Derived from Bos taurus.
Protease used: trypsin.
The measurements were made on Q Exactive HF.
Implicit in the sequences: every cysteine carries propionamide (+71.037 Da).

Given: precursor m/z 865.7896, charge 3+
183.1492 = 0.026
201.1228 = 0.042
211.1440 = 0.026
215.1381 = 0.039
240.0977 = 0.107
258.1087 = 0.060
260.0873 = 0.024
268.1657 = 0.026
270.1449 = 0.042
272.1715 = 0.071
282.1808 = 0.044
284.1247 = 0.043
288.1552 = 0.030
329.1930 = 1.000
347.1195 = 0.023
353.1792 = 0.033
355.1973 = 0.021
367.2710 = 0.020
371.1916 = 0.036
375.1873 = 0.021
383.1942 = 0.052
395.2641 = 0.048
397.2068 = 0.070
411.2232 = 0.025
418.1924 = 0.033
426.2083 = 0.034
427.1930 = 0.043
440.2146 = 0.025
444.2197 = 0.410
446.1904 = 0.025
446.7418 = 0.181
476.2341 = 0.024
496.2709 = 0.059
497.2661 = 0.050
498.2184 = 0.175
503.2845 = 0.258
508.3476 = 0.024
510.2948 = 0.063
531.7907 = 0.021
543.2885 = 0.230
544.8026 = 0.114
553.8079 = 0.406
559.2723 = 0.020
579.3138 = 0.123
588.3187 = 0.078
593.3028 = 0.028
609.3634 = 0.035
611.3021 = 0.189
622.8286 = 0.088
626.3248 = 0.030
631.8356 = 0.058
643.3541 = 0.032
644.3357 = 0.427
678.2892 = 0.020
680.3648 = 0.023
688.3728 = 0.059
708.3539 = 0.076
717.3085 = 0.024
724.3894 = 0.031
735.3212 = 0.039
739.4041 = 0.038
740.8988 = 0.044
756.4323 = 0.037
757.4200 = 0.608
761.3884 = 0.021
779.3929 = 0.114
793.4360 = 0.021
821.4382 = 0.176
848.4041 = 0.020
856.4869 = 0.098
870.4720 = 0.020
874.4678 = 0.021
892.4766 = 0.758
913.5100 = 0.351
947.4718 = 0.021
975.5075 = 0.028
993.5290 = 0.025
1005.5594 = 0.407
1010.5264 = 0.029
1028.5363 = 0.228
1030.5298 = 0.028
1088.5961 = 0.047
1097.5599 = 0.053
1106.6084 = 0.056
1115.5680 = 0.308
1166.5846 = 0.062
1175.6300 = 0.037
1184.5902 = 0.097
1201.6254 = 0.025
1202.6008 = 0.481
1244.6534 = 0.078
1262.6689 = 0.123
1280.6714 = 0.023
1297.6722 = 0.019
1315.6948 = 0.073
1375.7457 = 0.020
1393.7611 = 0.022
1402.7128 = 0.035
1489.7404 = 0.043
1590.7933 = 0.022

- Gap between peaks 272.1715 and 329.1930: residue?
  The gap comes to 57.0215. The residue that fits is glycine (G), residue mass 57.0215.

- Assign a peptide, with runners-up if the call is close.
  IPADVDPLAITSSLSSDGVLTVN(+0.98)GPR
ID confidence: fairly confident
Lower-ranked matches: PIADVDPLAITSSLSSDGVLTVN(+0.98)GPR (doubtful)

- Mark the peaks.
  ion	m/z
a2	183.1492
internal-SL	201.1228
b2	211.1440
internal-IT	215.1381
internal-SDG	260.0873
internal-SSL-H2O	270.1449
y2	272.1715
b3	282.1808
internal-PAD	284.1247
internal-SSL	288.1552
y3	329.1930
internal-SSDG	347.1195
internal-SSLS	375.1873
internal-PADV	383.1942
internal-PLAI	395.2641
b4	397.2068
y4-H2O	426.2083
y4-NH3	427.1930
y4	444.2197
b5	496.2709
internal-PADVD	498.2184
y5	543.2885
b6	611.3021
y6-H2O	626.3248
y6	644.3357
a7	680.3648
b7	708.3539
y7-H2O	739.4041
y7	757.4200
b8	821.4382
y8	856.4869
b9-H2O	874.4678
b9	892.4766
y9	913.5100
b10	1005.5594
y10-H2O	1010.5264
y10	1028.5363
b11-H2O	1088.5961
y11-H2O	1097.5599
b11	1106.6084
y11	1115.5680
b12-H2O	1175.6300
y12-H2O	1184.5902
y12	1202.6008
b13-H2O	1262.6689
b13	1280.6714
y13-H2O	1297.6722
y13	1315.6948
b14-H2O	1375.7457
b14	1393.7611
y14	1402.7128
y15	1489.7404
y16	1590.7933

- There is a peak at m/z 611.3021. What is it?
  The peak at m/z 611.3021 is b6: the first 6 residues (IPADVD), charge 1+.

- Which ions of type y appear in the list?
  y2, y3, y4, y5, y6, y7, y8, y9, y10, y11, y12, y13, y14, y15 and y16.

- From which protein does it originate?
  Alpha-crystallin B chain (CRYAB, P02510), residues 124 to 149.